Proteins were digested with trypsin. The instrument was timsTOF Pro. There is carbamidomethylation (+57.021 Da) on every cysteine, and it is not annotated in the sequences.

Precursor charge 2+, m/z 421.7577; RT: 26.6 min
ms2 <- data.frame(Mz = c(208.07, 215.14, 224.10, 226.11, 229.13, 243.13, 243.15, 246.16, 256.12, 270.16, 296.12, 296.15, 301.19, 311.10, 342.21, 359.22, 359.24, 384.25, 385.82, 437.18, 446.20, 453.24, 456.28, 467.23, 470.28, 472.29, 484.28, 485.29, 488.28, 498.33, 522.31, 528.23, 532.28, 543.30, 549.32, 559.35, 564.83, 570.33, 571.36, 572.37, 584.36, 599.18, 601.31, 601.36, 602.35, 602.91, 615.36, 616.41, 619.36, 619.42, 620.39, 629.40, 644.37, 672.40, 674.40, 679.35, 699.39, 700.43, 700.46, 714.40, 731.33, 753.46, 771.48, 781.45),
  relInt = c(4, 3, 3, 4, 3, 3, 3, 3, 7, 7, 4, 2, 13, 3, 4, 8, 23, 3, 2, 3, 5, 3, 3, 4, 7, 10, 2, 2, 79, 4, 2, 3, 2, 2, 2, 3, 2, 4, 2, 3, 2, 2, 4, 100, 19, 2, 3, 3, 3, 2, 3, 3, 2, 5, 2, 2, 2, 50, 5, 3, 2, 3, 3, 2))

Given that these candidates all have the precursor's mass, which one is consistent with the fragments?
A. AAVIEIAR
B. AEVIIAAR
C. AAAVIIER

A
Count of matched b and y ions: 7 for A, 2 for B and 3 for C.

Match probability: 99%
Peak annotations: 359.24 y3; 488.28 y4; 601.36 y5; 301.19 y5²⁺; 700.43 y6; 771.48 y7; 484.28 b5; 229.13 y2-NH3; 342.21 y3-NH3; 753.46 y7-H2O; 456.28 a5; 243.13 internal IE